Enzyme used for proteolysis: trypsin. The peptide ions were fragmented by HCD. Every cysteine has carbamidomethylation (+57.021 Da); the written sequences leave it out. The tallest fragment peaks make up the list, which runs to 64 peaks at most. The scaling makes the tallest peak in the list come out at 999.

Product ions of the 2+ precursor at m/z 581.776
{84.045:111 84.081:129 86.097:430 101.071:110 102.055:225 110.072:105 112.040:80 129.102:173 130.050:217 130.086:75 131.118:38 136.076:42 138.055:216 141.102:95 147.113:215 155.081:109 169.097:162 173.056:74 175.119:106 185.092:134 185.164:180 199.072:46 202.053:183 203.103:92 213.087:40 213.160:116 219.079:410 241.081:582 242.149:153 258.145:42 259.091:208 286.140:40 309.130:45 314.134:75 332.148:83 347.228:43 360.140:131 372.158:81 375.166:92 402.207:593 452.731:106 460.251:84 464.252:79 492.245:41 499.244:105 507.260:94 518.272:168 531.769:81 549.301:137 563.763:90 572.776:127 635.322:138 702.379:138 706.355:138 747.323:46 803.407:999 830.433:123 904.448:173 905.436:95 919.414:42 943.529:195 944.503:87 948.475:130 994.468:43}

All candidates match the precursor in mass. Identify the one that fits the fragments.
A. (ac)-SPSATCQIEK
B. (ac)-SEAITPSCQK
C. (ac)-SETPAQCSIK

C, (ac)-SETPAQCSIK.

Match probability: 0.99
Ion assignments:
y7+	803.407
y7++	402.207
b2-H2O+	241.081
Imm-L/I	86.097
a1+	102.055
b1+	130.050
y1+	147.113
b2+	259.091
y1-H2O+	129.102
y8+	904.448
int. PA	169.097
y6+	706.355
y5+	635.322
b3+	360.140
Imm-K-NH3	84.081
Imm-E-H2O	84.045
Imm-Q	101.071
y8++	452.731
int. PA-CO	141.102
y4+	507.260
a3+	332.148
y1-NH3+	130.086
y3+	347.228